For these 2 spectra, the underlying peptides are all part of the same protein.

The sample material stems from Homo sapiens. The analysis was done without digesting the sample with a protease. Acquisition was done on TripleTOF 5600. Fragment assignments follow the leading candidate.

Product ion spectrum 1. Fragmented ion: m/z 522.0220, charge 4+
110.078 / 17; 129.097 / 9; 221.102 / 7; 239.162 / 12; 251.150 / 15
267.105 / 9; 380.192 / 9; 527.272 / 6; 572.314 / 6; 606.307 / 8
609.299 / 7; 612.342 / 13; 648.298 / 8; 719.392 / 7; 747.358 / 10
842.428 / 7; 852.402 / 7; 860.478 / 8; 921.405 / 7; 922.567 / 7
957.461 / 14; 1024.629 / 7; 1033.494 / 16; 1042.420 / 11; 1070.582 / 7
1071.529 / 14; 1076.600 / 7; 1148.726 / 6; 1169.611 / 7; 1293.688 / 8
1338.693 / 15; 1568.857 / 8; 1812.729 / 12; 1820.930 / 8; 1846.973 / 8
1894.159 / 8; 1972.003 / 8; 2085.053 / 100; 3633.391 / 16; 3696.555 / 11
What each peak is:
y11 1338.693
y12²⁺ 719.392
y13 1568.857
y16 1972.003
b2 251.150
b3 380.192
b5 648.298
b6 747.358
b7 860.478
b15³⁺ 606.307
b7-H2O 842.428
p 2085.053
Candidate peptides:
- IHEHMVITDRIENIDHL (prob. 99%)

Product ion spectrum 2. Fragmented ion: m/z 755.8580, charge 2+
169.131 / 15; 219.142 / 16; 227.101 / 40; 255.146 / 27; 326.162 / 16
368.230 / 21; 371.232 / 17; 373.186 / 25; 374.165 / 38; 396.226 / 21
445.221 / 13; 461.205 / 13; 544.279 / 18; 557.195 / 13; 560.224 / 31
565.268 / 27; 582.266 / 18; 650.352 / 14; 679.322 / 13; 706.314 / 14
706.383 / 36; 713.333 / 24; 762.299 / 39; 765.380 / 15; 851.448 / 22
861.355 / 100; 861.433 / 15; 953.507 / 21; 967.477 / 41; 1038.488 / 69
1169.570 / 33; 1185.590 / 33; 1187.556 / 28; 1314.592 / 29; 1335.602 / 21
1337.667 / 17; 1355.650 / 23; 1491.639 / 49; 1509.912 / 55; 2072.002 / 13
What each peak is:
y2 255.146
y3 368.230
y6 650.352
y7 765.380
y9 967.477
y10 1038.488
y11 1185.590
y12 1314.592
y13²⁺ 706.314
b3 326.162
b5 544.279
b8 861.355
b13 1355.650
b13-H2O 1337.667
a2 169.131
PE internal 227.101
PANI internal 396.226
Candidate peptides:
- VPEFADSDPANIVH (prob. 99%)

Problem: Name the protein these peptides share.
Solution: Integral membrane protein 2B (ITM2B, Q9Y287).

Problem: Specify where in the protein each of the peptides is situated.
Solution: VPEFADSDPANIVH (134-147), IHEHMVITDRIENIDHL (199-215).

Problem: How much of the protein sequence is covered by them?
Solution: 12% of the protein: 31 of 266 residues.